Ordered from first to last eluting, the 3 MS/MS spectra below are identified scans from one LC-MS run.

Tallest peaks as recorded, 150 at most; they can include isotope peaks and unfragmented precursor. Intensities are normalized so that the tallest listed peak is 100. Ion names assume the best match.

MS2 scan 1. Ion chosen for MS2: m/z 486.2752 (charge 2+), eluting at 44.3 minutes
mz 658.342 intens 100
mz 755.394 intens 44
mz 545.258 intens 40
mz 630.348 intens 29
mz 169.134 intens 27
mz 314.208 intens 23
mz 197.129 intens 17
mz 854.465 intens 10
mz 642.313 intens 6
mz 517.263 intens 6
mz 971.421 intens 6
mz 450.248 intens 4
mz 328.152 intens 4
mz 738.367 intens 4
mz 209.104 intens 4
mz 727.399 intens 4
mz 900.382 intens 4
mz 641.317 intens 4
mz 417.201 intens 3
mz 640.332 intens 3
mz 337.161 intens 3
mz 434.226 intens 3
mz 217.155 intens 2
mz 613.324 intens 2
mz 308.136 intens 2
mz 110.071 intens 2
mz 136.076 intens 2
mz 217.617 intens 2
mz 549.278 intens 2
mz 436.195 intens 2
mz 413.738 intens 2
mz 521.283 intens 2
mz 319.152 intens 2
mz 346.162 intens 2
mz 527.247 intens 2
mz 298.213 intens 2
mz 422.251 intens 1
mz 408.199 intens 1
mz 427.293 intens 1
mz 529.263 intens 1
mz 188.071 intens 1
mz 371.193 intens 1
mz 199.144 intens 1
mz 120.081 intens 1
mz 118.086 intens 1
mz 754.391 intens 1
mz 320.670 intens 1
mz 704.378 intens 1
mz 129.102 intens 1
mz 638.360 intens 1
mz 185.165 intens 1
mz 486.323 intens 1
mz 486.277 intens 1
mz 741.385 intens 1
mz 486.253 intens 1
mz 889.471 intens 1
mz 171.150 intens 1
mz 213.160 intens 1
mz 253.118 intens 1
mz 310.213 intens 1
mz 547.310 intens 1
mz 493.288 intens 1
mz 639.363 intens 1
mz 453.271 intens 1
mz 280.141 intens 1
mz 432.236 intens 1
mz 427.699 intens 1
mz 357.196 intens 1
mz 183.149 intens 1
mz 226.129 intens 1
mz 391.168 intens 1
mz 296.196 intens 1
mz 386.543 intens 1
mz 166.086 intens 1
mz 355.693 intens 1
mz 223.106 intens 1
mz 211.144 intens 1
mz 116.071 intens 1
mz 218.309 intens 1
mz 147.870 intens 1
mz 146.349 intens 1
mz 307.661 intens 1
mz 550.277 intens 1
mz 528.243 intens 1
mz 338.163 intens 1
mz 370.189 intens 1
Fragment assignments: y1 at 118.086; y2 at 217.155; y3 at 314.208; y4 at 427.293; b2 at 209.104; b3 at 346.162; b4 at 417.201; b5 at 545.258; b6 at 658.342; b7 at 755.394; b8 at 854.465; y2-H2O at 199.144; y3-H2O at 296.196; b3-H2O at 328.152; b5-H2O at 527.247; b6-H2O at 640.332; b6-NH3 at 641.317; b6-H2O 2+ at 320.670; b7-NH3 at 738.367; a5 at 517.263; a6 at 630.348; a7 at 727.399; parent 2+ at 486.277; int PV-CO at 169.134; int IP-CO at 183.149; int PV at 197.129; int IP at 211.144; int AHA at 280.141; int IPV at 310.213; int HAQ at 337.161; int AHAQ at 408.199; int HAQI at 450.248; immonium H at 110.071; int HAQ isotope at 338.163
Proposed peptide: HAHAQIPVV, 0.99

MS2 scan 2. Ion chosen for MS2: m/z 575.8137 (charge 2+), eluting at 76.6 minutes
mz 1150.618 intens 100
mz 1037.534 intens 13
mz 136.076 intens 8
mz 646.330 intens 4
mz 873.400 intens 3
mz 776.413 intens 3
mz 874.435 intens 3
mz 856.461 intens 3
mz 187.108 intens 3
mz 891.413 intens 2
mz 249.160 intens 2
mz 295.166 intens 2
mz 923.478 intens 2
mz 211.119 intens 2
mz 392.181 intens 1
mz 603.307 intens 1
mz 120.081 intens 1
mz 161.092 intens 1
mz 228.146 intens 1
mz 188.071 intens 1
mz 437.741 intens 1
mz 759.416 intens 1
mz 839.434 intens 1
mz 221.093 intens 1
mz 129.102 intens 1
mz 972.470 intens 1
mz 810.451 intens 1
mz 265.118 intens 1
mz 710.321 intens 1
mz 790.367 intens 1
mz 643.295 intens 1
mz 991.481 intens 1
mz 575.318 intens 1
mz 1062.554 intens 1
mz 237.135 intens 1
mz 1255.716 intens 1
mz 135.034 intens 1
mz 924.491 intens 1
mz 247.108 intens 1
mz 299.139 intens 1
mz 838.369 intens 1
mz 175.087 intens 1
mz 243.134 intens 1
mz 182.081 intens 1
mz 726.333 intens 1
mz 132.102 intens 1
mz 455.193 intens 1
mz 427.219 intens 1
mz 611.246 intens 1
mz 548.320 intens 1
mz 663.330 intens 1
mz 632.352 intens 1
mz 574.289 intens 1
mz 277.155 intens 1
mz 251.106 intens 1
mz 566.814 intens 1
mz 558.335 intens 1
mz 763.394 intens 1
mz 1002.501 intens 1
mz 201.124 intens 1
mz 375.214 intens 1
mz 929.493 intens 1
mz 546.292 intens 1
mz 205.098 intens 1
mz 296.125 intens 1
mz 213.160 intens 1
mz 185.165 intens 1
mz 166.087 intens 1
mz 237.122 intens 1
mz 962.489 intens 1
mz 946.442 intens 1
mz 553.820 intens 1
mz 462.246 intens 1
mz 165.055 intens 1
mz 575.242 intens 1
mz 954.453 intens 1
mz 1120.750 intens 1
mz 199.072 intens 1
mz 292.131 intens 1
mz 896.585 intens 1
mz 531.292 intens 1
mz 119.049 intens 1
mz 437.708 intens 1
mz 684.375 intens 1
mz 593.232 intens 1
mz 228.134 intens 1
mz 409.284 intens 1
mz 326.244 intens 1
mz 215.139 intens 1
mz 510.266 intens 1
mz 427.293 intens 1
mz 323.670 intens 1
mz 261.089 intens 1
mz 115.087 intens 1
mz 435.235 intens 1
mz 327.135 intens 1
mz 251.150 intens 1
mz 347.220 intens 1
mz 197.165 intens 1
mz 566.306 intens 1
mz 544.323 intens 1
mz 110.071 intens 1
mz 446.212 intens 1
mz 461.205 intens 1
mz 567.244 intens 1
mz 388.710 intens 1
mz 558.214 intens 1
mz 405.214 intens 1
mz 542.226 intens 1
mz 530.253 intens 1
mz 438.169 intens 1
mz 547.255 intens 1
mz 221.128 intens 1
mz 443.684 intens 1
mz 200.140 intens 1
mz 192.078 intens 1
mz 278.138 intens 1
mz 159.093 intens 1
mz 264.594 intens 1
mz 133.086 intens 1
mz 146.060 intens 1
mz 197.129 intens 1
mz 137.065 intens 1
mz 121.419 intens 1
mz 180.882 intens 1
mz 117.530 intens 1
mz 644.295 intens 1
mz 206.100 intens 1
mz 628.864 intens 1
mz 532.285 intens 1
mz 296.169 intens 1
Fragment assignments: y1 at 132.102; y2 at 295.166; y4 at 548.320; y6 at 776.413; y6 2+ at 388.710; y7 at 923.478; y7 2+ at 462.246; b2 at 228.146; b3 at 375.214; b5 at 603.307; b7 at 856.461; b8 2+ at 510.266; y2-H2O at 277.155; y4-NH3 at 531.292; y8-NH3 at 1062.554; b2-NH3 at 211.119; b7-NH3 at 839.434; b8-NH3 at 1002.501; a3 at 347.220; parent-H2O 2+ at 566.814; parent at 1150.618; immonium F at 120.081; immonium Y at 136.076; y2 isotope at 296.169
Proposed peptide: ARFPMPRYI, 0.90

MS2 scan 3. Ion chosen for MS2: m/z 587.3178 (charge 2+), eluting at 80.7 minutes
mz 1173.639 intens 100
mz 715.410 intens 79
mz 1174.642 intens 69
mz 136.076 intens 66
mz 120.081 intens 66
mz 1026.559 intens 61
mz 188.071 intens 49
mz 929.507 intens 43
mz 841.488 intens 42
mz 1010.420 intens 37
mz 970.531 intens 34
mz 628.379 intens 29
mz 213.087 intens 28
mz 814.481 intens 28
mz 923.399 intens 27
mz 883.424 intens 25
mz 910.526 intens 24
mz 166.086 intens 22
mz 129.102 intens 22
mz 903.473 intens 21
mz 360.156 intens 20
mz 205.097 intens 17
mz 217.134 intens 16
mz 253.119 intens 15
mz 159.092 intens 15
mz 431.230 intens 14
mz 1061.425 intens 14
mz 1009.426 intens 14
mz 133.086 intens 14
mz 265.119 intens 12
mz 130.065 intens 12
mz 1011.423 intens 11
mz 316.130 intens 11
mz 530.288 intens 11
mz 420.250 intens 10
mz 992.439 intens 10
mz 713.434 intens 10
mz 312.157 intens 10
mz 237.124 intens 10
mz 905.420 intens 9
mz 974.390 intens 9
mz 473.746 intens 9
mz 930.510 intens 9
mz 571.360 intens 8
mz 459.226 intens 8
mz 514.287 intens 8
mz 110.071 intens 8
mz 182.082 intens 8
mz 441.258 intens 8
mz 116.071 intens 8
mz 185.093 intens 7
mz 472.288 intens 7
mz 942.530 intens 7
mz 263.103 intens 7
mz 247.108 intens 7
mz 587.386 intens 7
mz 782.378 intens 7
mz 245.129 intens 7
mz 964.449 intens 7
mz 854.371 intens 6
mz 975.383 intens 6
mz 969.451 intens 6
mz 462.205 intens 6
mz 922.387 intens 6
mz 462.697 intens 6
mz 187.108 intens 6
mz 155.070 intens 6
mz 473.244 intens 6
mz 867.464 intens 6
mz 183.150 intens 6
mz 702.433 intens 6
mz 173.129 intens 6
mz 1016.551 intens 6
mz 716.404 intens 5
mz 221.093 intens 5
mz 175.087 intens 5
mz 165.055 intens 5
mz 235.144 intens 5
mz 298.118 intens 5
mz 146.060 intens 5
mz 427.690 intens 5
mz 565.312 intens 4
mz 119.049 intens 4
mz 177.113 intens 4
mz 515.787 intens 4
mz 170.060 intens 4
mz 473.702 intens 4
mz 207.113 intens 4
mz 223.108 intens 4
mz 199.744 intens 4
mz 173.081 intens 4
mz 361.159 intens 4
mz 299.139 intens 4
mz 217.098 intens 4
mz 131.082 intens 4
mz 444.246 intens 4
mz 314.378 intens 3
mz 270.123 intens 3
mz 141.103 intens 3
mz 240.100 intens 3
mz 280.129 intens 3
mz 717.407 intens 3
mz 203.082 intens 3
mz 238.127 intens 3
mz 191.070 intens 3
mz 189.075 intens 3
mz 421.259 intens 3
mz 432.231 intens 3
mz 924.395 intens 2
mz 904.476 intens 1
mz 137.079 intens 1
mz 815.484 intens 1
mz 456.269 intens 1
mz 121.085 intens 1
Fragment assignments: y1 at 116.071; y4 at 472.288; y5 at 571.360; y6 at 628.379; y7 at 715.410; y8 at 814.481; y9 at 929.507; y10 at 1026.559; b2 at 245.129; b3 at 360.156; b4 at 459.226; b9 2+ at 473.244; a2 at 217.134; a4 at 431.230; int PDV at 312.157; immonium F at 120.081; immonium F isotope at 121.085; b3 isotope at 361.159; a4 isotope at 432.231; y8 isotope at 815.484; y9 isotope at 930.510
Proposed peptide: FPDVSGVSRIP, 0.99

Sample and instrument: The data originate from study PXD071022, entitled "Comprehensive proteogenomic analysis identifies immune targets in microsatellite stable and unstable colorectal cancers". Organism: Homo sapiens. HLA class I immunopeptidomics of primary colorectal tumours was combined with matched RNA-seq. The aim was to find tumour-associated and aberrantly expressed tumour-specific antigens, and to test whether microsatellite-stable tumours are antigen poor compared with microsatellite-unstable ones. Each tumour gave one immunoprecipitation, injected twice. The sample: material: primary tumor tissue (colon); clinical group: colorectal adenocarcinoma; extract: HLA class I peptides (W6/32 immunoprecipitation). These are peptides measured without any protease digest. The mass spectrometer was Orbitrap Ascend.